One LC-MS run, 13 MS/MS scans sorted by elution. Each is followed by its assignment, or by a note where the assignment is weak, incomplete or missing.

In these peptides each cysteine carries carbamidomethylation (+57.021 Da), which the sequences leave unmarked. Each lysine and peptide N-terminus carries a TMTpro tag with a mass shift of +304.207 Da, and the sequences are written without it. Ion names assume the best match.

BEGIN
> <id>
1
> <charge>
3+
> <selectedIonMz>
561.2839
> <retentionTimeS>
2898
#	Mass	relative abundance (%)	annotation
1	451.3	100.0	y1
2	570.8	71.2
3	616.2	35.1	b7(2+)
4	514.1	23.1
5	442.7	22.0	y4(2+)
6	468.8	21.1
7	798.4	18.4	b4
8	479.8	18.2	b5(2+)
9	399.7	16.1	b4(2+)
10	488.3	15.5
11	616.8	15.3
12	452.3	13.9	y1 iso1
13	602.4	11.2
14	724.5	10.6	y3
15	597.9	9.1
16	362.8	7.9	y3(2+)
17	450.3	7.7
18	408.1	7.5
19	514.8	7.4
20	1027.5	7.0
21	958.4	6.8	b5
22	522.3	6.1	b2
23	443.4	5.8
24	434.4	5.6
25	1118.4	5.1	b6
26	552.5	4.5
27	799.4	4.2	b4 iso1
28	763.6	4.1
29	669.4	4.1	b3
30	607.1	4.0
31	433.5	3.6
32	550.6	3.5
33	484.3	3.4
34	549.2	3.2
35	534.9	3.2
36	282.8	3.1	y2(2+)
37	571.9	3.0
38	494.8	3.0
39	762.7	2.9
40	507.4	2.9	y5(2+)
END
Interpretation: GCFECCIK
Probability: 0.99

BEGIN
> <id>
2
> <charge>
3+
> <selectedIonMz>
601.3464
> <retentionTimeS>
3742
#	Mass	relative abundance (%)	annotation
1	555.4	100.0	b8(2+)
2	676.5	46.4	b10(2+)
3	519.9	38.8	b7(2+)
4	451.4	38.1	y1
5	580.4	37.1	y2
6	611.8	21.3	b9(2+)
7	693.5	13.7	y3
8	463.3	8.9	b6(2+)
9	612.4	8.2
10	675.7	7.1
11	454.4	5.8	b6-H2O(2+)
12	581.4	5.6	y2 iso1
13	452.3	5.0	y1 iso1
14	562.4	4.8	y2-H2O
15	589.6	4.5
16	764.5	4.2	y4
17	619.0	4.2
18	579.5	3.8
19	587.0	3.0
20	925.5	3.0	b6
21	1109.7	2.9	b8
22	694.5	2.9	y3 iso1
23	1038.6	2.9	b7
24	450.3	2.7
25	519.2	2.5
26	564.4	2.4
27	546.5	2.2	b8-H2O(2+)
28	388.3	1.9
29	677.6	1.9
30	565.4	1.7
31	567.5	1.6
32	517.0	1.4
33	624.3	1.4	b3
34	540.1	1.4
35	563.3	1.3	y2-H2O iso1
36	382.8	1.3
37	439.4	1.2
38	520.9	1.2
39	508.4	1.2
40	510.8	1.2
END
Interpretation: TSMETALALEK
Probability: 0.99

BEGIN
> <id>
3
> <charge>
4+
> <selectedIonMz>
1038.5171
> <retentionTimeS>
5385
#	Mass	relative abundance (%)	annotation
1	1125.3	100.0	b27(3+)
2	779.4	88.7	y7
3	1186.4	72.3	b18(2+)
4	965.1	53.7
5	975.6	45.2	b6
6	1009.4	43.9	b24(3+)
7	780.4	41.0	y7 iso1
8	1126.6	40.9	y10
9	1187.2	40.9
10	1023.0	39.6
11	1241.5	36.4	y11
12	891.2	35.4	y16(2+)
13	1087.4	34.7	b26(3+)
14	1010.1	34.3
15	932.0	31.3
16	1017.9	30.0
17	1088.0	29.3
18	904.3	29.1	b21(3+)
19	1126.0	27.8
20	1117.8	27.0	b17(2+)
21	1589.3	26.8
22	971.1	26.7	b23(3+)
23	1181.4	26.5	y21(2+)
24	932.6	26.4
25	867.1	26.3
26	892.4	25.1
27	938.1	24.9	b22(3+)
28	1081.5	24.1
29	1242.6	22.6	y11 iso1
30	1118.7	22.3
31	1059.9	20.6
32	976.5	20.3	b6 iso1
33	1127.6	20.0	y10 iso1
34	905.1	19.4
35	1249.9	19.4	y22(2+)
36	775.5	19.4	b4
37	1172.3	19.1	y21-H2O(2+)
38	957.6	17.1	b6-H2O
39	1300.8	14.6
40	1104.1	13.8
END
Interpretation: ELLDSLPMDAYTHGCILHPELTVDSM[+15.9949]IPAYATTR
Probability: 0.90

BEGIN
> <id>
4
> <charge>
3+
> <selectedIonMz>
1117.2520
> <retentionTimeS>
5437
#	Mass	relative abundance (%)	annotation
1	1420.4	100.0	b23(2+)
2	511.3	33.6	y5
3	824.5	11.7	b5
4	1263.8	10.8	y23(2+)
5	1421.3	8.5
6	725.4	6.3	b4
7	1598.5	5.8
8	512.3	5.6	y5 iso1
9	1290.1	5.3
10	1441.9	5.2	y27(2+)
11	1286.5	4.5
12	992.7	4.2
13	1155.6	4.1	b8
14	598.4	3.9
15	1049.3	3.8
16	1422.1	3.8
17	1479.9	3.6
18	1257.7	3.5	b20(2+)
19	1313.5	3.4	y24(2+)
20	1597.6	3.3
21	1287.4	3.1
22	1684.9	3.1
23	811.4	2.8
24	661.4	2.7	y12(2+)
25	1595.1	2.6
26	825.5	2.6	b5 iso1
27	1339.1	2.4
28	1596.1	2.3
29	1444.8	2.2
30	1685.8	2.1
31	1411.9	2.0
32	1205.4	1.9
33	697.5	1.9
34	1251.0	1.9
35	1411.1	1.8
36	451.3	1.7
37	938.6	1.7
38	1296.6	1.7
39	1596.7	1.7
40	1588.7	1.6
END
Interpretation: YGAEVPAYPLSQVFSDISERPIDPAPAR
Probability: 0.90

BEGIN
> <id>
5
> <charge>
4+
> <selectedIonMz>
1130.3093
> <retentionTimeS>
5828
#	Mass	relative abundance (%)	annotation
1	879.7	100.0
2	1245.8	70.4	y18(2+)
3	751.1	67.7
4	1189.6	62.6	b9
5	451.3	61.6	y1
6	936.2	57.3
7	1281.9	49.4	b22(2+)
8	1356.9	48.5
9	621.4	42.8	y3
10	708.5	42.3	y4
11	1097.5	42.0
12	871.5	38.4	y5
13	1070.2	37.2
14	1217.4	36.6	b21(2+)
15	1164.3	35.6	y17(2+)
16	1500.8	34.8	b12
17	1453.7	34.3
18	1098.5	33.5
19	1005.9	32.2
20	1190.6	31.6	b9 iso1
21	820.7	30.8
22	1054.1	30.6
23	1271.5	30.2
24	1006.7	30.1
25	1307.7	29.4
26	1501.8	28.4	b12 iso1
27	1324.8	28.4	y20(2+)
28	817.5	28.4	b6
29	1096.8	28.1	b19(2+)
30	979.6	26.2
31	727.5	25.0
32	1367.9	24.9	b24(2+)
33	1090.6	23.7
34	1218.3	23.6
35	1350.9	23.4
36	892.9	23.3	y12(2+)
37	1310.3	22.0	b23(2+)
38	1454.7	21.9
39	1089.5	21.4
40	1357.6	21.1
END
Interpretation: VGSVAVEDQPDVSAVLSAYNQQGDPTMYEEYYSGLK
Probability: 0.90

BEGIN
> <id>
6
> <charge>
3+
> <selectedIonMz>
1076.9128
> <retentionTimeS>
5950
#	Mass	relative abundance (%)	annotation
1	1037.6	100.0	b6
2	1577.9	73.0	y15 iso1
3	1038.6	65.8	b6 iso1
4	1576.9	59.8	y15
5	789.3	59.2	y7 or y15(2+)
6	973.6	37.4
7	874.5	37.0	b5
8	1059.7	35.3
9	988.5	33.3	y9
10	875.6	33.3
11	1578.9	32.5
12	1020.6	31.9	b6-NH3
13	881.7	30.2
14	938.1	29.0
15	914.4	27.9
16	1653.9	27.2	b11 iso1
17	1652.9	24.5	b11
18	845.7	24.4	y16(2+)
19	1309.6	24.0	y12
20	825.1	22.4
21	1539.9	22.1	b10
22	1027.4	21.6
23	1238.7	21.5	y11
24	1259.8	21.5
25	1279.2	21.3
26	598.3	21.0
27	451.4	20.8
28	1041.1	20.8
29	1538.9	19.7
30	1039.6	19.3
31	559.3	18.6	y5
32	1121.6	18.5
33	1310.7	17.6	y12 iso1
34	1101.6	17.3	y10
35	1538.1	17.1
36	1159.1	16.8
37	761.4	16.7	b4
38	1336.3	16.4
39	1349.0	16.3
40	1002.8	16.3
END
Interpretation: NDINIYPEYILPGIAHLAQDDATIVR
Probability: 0.90

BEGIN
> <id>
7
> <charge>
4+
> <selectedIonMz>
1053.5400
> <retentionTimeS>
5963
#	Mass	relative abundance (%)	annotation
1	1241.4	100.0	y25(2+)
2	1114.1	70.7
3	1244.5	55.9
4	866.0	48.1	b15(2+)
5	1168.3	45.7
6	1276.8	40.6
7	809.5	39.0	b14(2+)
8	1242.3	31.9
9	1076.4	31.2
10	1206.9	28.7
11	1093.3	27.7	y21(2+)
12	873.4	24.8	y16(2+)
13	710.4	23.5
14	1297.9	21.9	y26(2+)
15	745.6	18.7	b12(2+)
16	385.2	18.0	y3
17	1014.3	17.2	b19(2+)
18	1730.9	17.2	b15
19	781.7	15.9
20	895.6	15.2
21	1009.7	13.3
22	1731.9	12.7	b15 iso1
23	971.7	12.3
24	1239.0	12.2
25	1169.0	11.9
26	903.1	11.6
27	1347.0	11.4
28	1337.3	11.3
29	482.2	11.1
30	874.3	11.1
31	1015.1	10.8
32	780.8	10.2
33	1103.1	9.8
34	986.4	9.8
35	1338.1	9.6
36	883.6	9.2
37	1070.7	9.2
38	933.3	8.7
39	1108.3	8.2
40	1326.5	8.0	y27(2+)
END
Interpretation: GLVGGQEEASQEAGLPAGAGPSPTFPALGIGMDSCVIPLR
Probability: 0.60
Close rivals: something else (confidence 0.40)

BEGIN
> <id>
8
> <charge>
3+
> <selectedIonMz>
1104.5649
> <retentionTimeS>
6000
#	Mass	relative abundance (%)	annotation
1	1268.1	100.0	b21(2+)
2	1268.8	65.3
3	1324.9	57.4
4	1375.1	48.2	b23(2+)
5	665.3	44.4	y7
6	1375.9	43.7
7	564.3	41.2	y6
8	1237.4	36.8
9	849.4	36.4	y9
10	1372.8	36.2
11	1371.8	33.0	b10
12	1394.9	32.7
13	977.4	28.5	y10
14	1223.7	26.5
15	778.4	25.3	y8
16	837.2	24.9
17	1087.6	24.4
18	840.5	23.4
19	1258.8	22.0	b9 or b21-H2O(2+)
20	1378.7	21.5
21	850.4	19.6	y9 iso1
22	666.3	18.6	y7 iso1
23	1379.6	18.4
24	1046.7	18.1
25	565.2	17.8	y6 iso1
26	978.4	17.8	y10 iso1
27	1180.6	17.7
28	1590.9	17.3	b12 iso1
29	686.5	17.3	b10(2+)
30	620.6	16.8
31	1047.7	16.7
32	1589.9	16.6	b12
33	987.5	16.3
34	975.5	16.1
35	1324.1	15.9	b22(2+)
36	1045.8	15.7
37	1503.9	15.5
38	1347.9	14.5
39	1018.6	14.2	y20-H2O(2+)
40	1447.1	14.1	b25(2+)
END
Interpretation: SPALQEQSLLSMSSTDLELQALTGSMGGR
Probability: 0.90

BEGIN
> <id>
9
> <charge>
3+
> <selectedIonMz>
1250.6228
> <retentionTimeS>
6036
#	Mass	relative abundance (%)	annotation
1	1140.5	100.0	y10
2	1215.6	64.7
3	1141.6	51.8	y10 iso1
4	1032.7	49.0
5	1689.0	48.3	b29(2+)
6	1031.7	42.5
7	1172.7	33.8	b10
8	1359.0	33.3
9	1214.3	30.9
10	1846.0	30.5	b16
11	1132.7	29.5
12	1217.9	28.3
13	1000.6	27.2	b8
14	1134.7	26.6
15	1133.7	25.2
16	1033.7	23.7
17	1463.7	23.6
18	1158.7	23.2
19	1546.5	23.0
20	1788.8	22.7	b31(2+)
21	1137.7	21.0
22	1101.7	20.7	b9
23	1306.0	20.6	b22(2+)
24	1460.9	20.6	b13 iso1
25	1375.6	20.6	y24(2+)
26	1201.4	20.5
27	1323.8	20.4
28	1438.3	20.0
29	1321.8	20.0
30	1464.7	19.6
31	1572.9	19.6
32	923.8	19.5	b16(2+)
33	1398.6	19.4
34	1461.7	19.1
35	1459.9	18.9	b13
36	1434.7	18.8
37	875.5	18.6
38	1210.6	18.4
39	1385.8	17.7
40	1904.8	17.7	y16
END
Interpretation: AGGLGINLTAADTCIIFDSDWNPQNDLQAQAR
Probability: 0.60
Close rivals: something else (confidence 0.40)

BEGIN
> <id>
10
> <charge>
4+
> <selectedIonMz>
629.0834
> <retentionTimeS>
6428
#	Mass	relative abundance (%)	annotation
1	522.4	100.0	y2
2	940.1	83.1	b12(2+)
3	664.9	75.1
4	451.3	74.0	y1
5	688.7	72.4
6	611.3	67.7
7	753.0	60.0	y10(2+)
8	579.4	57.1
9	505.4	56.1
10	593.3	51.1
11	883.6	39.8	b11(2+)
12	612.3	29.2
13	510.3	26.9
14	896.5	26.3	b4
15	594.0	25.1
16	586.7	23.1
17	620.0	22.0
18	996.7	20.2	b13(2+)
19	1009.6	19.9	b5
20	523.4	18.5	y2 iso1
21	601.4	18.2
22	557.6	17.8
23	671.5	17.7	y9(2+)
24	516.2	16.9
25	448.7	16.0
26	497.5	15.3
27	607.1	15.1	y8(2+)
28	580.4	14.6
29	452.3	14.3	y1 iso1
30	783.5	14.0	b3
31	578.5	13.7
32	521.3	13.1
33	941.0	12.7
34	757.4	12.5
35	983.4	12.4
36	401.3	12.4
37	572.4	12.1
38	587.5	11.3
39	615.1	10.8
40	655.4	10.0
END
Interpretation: YWELIYEDSM[+15.9949]DLIAK
Probability: 0.99

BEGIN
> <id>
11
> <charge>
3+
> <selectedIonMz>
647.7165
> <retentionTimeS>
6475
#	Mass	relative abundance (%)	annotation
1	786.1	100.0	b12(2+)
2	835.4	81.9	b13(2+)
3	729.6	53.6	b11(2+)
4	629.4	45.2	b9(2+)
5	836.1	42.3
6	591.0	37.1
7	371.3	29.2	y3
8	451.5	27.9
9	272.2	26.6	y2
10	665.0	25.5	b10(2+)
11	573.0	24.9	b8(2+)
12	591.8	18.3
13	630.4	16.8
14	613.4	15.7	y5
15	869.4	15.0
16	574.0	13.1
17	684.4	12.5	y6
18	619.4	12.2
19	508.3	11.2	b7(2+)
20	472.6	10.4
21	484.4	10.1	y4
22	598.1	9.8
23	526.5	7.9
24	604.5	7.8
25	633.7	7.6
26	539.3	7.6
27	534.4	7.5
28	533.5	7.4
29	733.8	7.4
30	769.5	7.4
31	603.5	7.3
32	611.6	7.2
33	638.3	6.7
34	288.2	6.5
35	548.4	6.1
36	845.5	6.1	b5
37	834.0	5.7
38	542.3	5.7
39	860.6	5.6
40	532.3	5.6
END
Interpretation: IAQDLGLELAELVPR
Probability: 0.90

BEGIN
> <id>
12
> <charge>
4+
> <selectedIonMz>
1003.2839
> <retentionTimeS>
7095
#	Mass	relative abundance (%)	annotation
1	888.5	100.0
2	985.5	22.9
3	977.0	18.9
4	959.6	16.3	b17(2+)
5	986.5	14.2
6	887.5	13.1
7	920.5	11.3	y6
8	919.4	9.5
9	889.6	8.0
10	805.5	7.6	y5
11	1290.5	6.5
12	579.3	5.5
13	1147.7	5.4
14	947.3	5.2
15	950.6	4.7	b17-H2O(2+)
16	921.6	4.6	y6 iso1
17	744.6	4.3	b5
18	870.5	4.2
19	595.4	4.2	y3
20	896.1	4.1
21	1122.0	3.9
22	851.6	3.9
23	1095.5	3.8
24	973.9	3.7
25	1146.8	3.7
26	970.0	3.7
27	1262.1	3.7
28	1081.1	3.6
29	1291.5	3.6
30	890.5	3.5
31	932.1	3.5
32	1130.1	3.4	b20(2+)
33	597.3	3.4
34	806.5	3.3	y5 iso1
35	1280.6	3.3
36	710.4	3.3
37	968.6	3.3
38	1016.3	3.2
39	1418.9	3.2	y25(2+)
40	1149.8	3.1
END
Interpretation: VIAGVTESLGEAGTEAQIEVTSEWAGSLDPISGK
Probability: 0.60
Close rivals: something else (confidence 0.40)

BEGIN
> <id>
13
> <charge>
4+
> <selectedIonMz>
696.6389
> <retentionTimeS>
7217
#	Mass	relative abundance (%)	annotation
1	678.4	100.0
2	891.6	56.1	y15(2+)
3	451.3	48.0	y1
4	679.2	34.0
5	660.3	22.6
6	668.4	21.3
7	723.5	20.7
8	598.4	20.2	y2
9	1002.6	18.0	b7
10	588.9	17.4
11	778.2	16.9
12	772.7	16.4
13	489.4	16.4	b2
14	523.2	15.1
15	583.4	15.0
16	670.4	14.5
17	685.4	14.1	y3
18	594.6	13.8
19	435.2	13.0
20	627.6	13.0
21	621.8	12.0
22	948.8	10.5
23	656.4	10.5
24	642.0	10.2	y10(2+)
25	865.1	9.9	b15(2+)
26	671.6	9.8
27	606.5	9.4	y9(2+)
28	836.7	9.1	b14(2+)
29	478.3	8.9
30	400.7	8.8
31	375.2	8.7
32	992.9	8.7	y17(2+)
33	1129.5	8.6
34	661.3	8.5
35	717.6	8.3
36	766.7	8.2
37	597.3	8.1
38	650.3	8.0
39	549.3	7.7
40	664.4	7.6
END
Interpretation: LAPITSDPTEATAVGAVEASFK
Probability: 0.90

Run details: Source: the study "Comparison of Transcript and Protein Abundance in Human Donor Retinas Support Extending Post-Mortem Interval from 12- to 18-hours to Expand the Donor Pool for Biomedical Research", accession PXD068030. The sample is from Homo sapiens. Digestion enzyme: trypsin. The mass spectrometer used was Orbitrap Eclipse, with CID as the fragmentation method. Fragments were measured at unit resolution, so match them within 0.5 m/z.